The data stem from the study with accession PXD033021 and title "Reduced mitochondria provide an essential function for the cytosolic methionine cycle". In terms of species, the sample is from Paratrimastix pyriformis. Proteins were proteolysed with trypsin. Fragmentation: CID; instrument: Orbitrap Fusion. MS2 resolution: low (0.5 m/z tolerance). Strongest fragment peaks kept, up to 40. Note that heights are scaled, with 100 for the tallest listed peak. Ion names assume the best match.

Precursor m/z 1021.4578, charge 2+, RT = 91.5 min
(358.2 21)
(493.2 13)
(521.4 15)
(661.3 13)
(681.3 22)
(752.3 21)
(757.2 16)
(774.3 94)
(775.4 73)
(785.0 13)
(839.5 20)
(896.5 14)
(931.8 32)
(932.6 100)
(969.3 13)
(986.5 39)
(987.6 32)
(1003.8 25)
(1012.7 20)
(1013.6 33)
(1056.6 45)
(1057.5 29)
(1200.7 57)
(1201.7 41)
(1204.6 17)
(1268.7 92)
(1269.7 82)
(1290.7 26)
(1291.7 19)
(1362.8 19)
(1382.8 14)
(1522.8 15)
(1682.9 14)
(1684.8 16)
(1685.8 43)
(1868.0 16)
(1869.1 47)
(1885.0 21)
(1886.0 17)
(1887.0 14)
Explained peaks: 774.3 -> y6 | 986.5 -> y8 | 1290.7 -> y11 | 1684.8 -> y14 | 358.2 -> b1 | 521.4 -> b2 | 681.3 -> b3 | 752.3 -> b4 | 839.5 -> b5 | 896.5 -> b6 | 1056.6 -> b7 | 1268.7 -> b9 | 1382.8 -> b10 | 1868.0 -> b14 | 969.3 -> y8-NH3 | 493.2 -> a2 | 1012.7 -> precursor-H2O^2+ | 1057.5 -> b7 13C | 1269.7 -> b9 13C | 1291.7 -> y11 13C
Rank 1: [TMT6plex]-QYC[Carbamidomethyl]ASGC[Carbamidomethyl]PDNWLADR
Reliability: almost certain, 99%
Mods: a TMT 6/10/11-plex tag on the N-terminus, carbamidomethylation on C3 and carbamidomethylation on C7 | Formula: C83[13C]4H129N24[15N]O28S2 | Taxon: Paratrimastix pyriformis | Neutral mass: 2040.901 Da